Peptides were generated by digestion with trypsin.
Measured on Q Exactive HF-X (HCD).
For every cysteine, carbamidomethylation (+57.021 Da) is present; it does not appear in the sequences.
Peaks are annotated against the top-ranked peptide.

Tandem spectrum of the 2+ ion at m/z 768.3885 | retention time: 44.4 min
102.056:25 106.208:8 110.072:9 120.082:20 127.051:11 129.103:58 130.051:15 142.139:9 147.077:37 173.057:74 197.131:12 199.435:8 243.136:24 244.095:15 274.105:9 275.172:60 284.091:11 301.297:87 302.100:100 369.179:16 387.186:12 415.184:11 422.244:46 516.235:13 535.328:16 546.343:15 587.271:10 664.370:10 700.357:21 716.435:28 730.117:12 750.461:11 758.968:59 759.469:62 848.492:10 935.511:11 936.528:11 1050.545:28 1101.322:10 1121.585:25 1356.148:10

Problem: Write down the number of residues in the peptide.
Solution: A total of 14 residues.

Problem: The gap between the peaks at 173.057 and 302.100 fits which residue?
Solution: The gap comes to 129.043. The residue that fits is glutamate (E), residue mass 129.043.

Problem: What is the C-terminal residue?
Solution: Q = glutamine.

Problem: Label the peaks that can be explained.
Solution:
y1 +Q: 147.077
y2 +K: 275.172
y3 +F: 422.244
y4 +I: 535.328
y5 +E: 664.370
y7 +AL: 848.492
y9 +DS: 1050.545
y10 +A: 1121.585
b2 +GD: 173.057
b3 +E: 302.100
b4 +L: 415.184
y1-NH3: 130.051
b3-H2O: 284.091
a3: 274.105
int. EL: 243.136
E immonium: 102.056
F immonium: 120.082

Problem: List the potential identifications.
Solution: GDELADSALEIFKQ
Match probability: 99%

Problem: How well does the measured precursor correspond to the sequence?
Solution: The m/z should be 768.3830 in theory, so the error is +7.1 ppm.